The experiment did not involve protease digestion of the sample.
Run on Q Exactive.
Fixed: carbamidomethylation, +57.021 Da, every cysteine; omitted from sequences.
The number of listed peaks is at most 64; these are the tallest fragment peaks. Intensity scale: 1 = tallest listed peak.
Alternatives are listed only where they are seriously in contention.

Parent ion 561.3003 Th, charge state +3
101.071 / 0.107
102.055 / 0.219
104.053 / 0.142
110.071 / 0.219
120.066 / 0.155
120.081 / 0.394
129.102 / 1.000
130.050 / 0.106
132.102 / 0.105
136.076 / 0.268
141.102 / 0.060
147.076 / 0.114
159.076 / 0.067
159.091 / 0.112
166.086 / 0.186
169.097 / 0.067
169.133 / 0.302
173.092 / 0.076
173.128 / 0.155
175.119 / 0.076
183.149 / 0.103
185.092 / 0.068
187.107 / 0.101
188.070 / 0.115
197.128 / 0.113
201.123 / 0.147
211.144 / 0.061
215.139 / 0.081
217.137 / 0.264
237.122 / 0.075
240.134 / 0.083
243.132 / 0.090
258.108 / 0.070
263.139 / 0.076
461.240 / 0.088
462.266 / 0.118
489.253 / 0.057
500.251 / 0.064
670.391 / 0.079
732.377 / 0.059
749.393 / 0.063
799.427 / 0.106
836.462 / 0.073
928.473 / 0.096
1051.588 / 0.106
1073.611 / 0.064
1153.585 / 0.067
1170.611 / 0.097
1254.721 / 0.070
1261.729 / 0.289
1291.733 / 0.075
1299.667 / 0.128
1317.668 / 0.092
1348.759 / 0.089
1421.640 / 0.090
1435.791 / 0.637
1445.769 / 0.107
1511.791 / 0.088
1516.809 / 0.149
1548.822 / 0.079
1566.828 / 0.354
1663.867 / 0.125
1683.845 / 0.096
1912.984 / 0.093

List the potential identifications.
- ARVITEEEKNFKAF (firm)

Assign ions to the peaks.
166.086	y(1)
237.122	y(2)
670.391	b(6)
799.427	b(7)
928.473	b(8)
1170.611	b(10)
1317.668	b(11)
1445.769	b(12)
1516.809	b(13)
1153.585	b(10)-NH3
1299.667	b(11)-H2O
102.055	imm. E
120.081	imm. F

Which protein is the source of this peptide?
Large ribosomal subunit protein eL13 (Rpl13, P47963), residues 166 to 179.

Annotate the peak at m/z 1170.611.
The ion observed at m/z 1170.611 is b(10). It represents the first 10 residues (ARVITEEEKN), charge 1+.